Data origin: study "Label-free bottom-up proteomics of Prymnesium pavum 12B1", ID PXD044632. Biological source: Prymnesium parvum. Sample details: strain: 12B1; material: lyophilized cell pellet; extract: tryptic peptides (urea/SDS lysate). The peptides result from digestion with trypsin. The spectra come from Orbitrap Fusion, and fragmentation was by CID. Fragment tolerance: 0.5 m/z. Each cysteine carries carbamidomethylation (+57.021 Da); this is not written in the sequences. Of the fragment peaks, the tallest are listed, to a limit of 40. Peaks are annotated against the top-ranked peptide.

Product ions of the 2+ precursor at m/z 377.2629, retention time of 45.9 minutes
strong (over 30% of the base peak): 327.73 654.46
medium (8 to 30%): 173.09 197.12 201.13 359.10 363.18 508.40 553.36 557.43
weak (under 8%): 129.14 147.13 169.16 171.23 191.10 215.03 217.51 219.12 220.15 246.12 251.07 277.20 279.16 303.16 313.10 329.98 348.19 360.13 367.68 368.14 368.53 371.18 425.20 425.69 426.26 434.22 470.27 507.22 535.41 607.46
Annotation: 147.13 = y(1)+ +K; 246.12 = y(2)+ +V; 359.10 = y(3)+ +I; 557.43 = y(5)+ +VV; 654.46 = y(6)+ +P; 327.73 = y(6)++; 197.12 = b(2)+ +VP; 508.40 = b(5)+ +VVI; 607.46 = b(6)+ +V; 129.14 = y(1)-H2O+; 169.16 = a(2)+; 360.13 = y(3)+ M+1
ID: VPVVIVK
Probability correct: 0.99
Formula: C37H68N8O8
Calculated monoisotopic mass: 752.5160 Da
Mass error: -6.3 ppm
Backbone bonds with an ion: 5 of 6
Organism: Prymnesium parvum
Order not fixed by the main ion series: none